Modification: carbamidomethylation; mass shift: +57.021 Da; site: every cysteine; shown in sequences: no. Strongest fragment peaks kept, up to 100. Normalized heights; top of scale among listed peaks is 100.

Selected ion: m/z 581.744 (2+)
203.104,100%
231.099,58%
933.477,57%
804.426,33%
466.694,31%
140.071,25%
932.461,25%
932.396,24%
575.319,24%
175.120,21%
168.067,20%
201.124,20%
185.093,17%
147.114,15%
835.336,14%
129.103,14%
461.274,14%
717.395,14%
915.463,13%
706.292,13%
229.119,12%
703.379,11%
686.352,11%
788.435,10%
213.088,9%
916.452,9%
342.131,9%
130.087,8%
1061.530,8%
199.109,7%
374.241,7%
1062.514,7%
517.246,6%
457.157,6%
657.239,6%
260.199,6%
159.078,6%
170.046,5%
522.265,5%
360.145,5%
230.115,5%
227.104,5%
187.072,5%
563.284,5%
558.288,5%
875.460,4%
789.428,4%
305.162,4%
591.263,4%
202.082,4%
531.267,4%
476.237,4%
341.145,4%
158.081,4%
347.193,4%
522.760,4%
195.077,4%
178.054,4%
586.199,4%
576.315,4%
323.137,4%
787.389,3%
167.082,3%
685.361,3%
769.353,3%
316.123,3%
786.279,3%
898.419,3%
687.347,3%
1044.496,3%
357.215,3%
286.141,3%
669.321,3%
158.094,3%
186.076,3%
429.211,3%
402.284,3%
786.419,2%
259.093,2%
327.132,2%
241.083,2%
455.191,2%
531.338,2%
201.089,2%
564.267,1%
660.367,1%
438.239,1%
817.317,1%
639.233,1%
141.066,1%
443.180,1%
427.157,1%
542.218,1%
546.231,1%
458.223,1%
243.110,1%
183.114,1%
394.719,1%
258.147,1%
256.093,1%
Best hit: TEPEDDEAEK, firm, 99%
Formula: C46H71N11O24 | Theoretical neutral mass: 1161.4673 Da | Matched intensity: 37% | Bond coverage: 7 of 9 | Observed mass: 1161.473 Da
Ion assignments:
129.103: y1-H2O
130.087: y1-NH3
147.114: y1
203.104: a2
213.088: b2-H2O
231.099: b2
258.147: y2-H2O
342.131: int PED
347.193: y3
457.157: int PEDD
458.223: y4-H2O
466.694: y8++
476.237: y4
586.199: int PEDDE
591.263: y5
657.239: int PEDDEA
706.292: y6
817.317: y7-H2O
835.336: y7
932.396: y8

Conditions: The sample was taken from Arabidopsis thaliana. Sample conditions: strain: Col-0; genotype: wild type; material: seedlings (cotyledons); treatment: lincomycin; time: 6 days after sowing; extract: soluble protein fraction. The digesting enzyme was trypsin. MS used: Q Exactive.